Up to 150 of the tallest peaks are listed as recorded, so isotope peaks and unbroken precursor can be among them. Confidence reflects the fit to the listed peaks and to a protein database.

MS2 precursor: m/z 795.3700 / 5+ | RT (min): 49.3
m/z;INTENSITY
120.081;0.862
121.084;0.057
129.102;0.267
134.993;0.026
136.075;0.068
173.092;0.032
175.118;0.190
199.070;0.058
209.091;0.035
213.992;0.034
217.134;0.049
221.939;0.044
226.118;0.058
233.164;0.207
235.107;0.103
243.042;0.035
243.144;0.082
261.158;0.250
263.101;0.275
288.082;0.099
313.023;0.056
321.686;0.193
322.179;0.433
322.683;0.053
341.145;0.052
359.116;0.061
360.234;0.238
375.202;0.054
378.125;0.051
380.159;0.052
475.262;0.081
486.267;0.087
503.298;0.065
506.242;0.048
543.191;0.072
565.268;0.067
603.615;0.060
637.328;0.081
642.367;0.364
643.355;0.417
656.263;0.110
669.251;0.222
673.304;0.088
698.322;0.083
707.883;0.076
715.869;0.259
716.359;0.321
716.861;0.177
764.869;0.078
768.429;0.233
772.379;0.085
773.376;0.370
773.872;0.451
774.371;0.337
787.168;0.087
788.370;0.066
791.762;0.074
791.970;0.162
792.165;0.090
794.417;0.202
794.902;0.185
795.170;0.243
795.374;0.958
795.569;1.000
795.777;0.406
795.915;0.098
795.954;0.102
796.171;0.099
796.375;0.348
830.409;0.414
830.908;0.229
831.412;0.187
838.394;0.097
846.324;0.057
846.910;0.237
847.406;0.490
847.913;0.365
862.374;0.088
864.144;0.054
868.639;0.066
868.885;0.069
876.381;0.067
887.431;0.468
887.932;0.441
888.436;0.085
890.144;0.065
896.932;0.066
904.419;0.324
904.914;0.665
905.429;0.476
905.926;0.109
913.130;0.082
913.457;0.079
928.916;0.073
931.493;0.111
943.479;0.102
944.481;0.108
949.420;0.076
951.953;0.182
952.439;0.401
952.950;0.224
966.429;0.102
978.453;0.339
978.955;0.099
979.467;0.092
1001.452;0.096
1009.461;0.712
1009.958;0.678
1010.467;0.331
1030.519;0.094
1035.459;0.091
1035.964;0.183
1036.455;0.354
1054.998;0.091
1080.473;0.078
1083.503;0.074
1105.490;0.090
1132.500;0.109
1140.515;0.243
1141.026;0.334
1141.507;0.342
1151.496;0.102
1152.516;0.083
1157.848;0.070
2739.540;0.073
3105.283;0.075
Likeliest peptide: LFNKPSIDDSRPMSANEDFDFDTEEKATEPAN(+0.98)GKR
ID confidence: confident, 99%
PTMs: deamidation on N32; Error: +0.4 ppm; Share of listed intensity explained: 52%; Protein: Putative ankyrin repeat domain-containing protein 26-like protein (ANKRD26P1, Q6NSI1); Species: Homo sapiens; Measured neutral mass: 3971.814 Da; Stretches of unproven order: L1-F2, P5-D9, S10-R11, P12-A15, T23-K26, A27-E29, P30-A31, G33-K34
Peak annotations: 175.118 = y(1) +R | 360.234 = y(3) +GK | 475.262 = y(4) +N(+0.98) | 643.355 = y(6) +PA | 322.179 = y(6)++ | 944.481 = y(9) +ATE | 716.359 = y(13)++ | 773.872 = y(14)++ +D | 847.406 = y(15)++ +F | 565.268 = y(15)+++ | 904.914 = y(16)++ +D | 603.615 = y(16)+++ | 978.453 = y(17)++ +F | 1035.964 = y(18)++ +D | 261.158 = b(2) +LF | 375.202 = b(3) +N | 503.298 = b(4) +K | 1030.519 = b(9) | 637.328 = b(11)++ +SR | 830.409 = b(15)++ | 887.431 = b(16)++ +N | 951.953 = b(17)++ +E | 1009.461 = b(18)++ +D | 673.304 = b(18)+++ | 1140.515 = b(20)++ +FD | 764.869 = y(14)-H2O++ | 838.394 = y(15)-H2O++ | 486.267 = b(4)-NH3 | 243.144 = b(4)-H2O++ | 233.164 = a(2) | 791.762 = p-H2O^5 | 791.970 = p-NH3^5 | 173.092 = int AT | 235.107 = int DF-CO | 263.101 = int DF | 341.145 = int PAN(+0.98)G | 359.116 = int NED | 120.081 = F immonium | 121.084 = F immonium iso1 | 322.683 = y(6)++ iso1 | 716.861 = y(13)++ iso1 | 774.371 = y(14)++ iso1 | 792.165 = p-NH3^5 iso1 | 830.908 = b(15)++ iso1 | 831.412 = b(15)++ iso2 | 847.913 = y(15)++ iso1 | 887.932 = b(16)++ iso1 | 888.436 = b(16)++ iso2 | 978.955 = y(17)++ iso1 | 1009.958 = b(18)++ iso1 | 1010.467 = b(18)++ iso2 | 1141.026 = b(20)++ iso1

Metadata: Sample from Homo sapiens. Proteolysis: trypsin. How were the ions fragmented? By HCD.